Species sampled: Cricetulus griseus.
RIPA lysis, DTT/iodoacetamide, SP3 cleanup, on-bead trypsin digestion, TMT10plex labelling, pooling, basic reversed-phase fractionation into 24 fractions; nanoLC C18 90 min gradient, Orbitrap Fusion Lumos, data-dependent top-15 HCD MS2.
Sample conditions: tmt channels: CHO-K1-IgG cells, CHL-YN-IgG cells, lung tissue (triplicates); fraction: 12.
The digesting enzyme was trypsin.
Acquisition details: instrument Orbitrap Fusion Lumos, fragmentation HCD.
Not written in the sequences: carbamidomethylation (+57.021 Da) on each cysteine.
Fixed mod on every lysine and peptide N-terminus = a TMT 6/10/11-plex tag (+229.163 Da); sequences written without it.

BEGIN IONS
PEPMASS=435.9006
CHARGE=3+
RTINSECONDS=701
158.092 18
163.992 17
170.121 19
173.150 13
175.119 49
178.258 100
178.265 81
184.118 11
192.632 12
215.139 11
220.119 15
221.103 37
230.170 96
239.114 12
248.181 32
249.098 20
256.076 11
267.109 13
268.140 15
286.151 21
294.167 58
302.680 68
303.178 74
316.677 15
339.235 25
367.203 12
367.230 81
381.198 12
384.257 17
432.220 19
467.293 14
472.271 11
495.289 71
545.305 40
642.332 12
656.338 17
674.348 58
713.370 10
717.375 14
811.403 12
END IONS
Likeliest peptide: HQHELEQR (confident)
Elemental formula: C52[13C]4H89N18[15N]O17
Precursor mass error: +0.9 ppm
Cleavages seen: 7 of 7
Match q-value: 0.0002
Neutral mass: 1304.680 Da
Matched peaks:
y1	175.119
y2	303.178
y3	432.220
y4	545.305
y5	674.348
y6	811.403
b1	367.230
b1++	184.118
b2	495.289
b3++	316.677
b4++	381.198
y1-NH3	158.092
y2-NH3	286.151
y5-H2O	656.338
a1	339.235
a2	467.293
int HE-CO	239.114
int HE-H2O	249.098
int HE	267.109
tag ion	230.170